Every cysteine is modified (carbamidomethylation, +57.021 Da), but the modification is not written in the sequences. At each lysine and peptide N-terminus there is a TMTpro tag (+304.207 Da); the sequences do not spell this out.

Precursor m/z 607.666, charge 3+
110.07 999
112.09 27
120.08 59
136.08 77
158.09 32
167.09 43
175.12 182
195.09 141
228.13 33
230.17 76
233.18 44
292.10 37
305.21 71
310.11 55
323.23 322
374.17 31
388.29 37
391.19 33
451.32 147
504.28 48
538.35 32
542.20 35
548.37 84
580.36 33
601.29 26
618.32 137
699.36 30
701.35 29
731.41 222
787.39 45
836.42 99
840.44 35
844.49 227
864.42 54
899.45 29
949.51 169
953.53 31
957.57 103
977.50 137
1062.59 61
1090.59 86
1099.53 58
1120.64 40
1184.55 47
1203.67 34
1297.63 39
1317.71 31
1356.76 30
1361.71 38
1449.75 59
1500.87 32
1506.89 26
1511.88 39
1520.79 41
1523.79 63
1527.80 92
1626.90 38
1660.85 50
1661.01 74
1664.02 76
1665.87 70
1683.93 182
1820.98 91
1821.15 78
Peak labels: imm(H) = 110.07, y7+ = 844.49, y6+ = 731.41, y1+ = 175.12, a6+ = 949.51, y5+ = 618.32, b6+ = 977.50, y8+ = 957.57, a5+ = 836.42, precursor+ = 1820.98, b7+ = 1090.59, imm(Y) = 136.08, cleaved tag = 305.21, a7+ = 1062.59, b5+ = 864.42, y4+ = 504.28, y9+ = 1120.64, y12-H2O+ = 1361.71, b8+ = 1203.67, y3+ = 391.19, int LN = 228.13, y1-NH3+ = 158.09, b9+ = 1317.71, y3-NH3+ = 374.17, b4+ = 701.35, imm(R-NH3) = 112.09, y5-NH3+ = 601.29
Putative peptide: HGDSYLLLNLSER
Match confidence: almost certain
Mods: only the fixed ones; Monoisotopic mass: 1819.9753 Da; Explained intensity: 56%; Bond coverage: 8 of 12; Protein match: Tensin-1 isoform X1 (TNS1, A0A9F5IFA6); Location: 158-170

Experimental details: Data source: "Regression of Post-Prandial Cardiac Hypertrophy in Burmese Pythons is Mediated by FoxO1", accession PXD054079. The sample was sourced from Python bivittatus. Sample conditions: material: heart ventricle tissue; mixed: pooled feeding timepoints (TMT multiplex). Protein cleavage by trypsin. Measurements were performed with Q Exactive HF-X as the instrument. Multiply charged fragments may be listed at their singly charged m/z, since the data were charge-deconvoluted.